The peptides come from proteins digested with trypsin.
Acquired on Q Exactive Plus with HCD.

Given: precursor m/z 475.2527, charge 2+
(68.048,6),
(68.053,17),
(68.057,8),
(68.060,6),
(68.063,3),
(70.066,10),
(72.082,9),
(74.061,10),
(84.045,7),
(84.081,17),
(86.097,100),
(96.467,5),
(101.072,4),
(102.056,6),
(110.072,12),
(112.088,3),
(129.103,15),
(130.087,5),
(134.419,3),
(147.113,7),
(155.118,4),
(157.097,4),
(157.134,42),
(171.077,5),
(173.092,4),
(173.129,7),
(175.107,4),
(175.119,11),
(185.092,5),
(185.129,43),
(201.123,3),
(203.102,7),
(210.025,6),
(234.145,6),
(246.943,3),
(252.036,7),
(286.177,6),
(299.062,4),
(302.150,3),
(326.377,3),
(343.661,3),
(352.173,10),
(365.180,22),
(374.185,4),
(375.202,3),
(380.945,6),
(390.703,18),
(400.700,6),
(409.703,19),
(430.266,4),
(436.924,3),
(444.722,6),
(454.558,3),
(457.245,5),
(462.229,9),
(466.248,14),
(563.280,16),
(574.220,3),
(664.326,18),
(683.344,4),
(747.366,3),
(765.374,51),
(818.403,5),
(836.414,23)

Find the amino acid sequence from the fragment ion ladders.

Precursor m/z 475.2527 at 2+ works out to 948.491 Da neutral mass.

y ladder as read from the C-terminus, with water plus a proton (19.018) as the base:
y1 175.119: +156.101 = R
y3 375.202: +200.083 = tentatively A + E, order unknown
y4 462.229: +87.027 = S
y5 563.280: +101.051 = T
y6 664.326: +101.046 = T
y7 765.374: +101.048 = T
y8 836.414: +71.040 = A
Mass difference, last y ion to MH+: 113.08 = L/I

b ladder as read from the N-terminus, with a proton (1.007) as the base:
b2 185.129: +184.122 = tentatively A + L/I, order unknown
b3 286.177: +101.048 = T

Together the steps give LATTTS(200.083 Da)R, with each open stretch written as its mass. I and L are not distinguished.

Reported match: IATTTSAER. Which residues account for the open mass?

- AE: calculated 200.080, observed 200.083
Total: 948.488 Da calculated, 948.491 Da from the precursor.

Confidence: 99%
Peaks accounted for:
m/z 175.119: y(1)
m/z 375.202: y(3)
m/z 462.229: y(4)
m/z 563.280: y(5)
m/z 664.326: y(6)
m/z 765.374: y(7)
m/z 836.414: y(8)
m/z 185.129: b(2)
m/z 286.177: b(3)
m/z 747.366: y(7)-H2O
m/z 374.185: y(7)-H2O++
m/z 818.403: y(8)-H2O
m/z 409.703: y(8)-H2O++
m/z 157.134: a(2)
m/z 466.248: prec-H2O++
m/z 173.092: int(AT)
m/z 175.107: int(TT-CO)
m/z 185.092: int(TT-H2O)
m/z 203.102: int(TT)
m/z 74.061: immonium T
m/z 84.045: immonium E-H2O
m/z 86.097: immonium L/I
m/z 102.056: immonium E
m/z 112.088: immonium R-NH3